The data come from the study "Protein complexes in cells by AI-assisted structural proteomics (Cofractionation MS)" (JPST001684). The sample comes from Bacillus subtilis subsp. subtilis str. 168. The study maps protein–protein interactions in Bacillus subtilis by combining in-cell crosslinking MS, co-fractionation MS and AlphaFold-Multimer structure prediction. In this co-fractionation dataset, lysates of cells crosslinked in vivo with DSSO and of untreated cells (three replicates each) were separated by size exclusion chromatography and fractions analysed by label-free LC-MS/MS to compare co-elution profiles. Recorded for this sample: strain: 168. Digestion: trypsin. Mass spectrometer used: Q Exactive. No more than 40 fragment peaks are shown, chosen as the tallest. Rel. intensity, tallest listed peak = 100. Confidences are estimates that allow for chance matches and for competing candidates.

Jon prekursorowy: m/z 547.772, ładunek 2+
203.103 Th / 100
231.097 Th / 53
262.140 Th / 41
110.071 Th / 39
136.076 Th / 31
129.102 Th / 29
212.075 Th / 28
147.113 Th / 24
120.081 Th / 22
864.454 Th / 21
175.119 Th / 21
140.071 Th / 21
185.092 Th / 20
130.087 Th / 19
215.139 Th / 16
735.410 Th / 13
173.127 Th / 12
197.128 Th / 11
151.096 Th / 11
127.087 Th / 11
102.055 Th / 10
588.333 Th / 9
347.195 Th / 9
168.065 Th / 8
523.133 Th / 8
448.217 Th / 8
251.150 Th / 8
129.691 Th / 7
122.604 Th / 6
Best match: TEEFLQEAK (prob. 99%)
Modifications: none | Matched intensity: 50% | Bond coverage: 5 of 8 | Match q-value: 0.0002 | Organism: Bacillus subtilis
Peak labels: 203.103 (a2), 231.097 (b2), 129.102 (y1-H2O), 147.113 (y1), 120.081 (imm. F), 864.454 (y7), 130.087 (y1-NH3), 735.410 (y6), 102.055 (imm. E), 588.333 (y5), 347.195 (y3)